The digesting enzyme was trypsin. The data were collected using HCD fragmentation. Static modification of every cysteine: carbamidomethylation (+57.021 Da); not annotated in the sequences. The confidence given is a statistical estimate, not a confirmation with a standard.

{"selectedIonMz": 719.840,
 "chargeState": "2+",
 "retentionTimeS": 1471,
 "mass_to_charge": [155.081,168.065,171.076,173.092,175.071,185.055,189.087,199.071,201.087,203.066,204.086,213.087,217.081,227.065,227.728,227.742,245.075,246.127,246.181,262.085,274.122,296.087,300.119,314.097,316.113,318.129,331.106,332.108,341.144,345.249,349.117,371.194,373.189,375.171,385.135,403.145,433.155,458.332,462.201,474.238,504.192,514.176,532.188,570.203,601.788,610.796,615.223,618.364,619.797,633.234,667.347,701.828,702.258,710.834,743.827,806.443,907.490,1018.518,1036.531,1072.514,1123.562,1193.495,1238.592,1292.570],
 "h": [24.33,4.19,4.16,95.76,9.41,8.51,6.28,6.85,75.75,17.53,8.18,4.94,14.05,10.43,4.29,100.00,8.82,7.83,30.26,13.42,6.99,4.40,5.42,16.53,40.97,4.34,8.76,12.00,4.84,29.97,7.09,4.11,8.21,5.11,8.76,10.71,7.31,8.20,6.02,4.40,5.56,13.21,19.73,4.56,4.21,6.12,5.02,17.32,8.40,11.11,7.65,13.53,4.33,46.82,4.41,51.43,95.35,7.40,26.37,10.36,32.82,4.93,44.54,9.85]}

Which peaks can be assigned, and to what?
mz,ion
171.076,TS-H2O internal
173.092,a2+
175.071,DS-CO internal
185.055,DS-H2O internal
189.087,TS internal
199.071,SE-H2O internal
201.087,b2+
203.066,DS internal
217.081,SE internal
227.065,ED-H2O internal
245.075,ED internal
246.127,CI-CO internal
246.181,y2+
262.085,TC internal
274.122,CI internal
300.119,SET-H2O internal
314.097,EDS-H2O internal
316.113,b3+
318.129,SET internal
331.106,STC-H2O internal
332.108,EDS internal
345.249,y3+
349.117,STC internal
373.189,CIV internal
375.171,TCI internal
385.135,b4-H2O+
403.145,b4+
433.155,DSET internal
458.332,y4+
462.201,STCI internal
474.238,TCIV internal
504.192,a5+
514.176,b5-H2O+
532.188,b5+
610.796,y11-H2O++
615.223,b6-H2O+
618.364,y5+
619.797,y11++
633.234,b6+
702.258,b7-H2O+
710.834,precursor-H2O++
806.443,y7+
907.490,y8+
1018.518,y9-H2O+
1036.531,y9+
1123.562,y10+
1193.495,b11+
1238.592,y11+
1292.570,b12+

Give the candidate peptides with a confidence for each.
1. AEDSETSTCIVVK, probability 99%